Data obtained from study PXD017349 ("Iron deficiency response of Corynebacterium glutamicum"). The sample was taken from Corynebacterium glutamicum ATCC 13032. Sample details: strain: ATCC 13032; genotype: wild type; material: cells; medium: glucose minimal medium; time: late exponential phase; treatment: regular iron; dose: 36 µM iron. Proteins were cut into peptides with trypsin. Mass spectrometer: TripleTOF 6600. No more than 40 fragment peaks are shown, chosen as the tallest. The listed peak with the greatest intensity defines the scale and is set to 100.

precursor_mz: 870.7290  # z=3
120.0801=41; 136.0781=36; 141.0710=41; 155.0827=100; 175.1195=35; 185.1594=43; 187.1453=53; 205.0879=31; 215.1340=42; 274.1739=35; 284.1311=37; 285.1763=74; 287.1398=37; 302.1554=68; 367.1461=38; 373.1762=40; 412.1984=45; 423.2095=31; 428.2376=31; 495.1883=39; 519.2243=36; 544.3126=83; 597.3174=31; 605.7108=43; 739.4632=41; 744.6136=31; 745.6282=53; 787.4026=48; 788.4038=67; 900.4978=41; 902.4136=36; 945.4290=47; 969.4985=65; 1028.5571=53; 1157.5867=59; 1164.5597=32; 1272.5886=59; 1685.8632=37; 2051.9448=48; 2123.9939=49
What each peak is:
120.0801  imm F
136.0781  imm Y
175.1195  y1
544.3126  y6
787.4026  y8
900.4978  y9
1028.5571  y10
1157.5867  y11
2051.9448  y18
Candidate: GEPGFAYSDEERDEQLNEGLAAGR
Confidence: high
PTMs: none | Chemical formula: C109H164N32O43 | Calculated mass: 2609.1630 Da | Error: +0.8 ppm | Explained intensity: 24% | Bond coverage: 7 of 23 | From protein: DNA gyrase subunit B (gyrB, Q8NUD3) | Location: 612-635 | Neutral mass: 2609.165 Da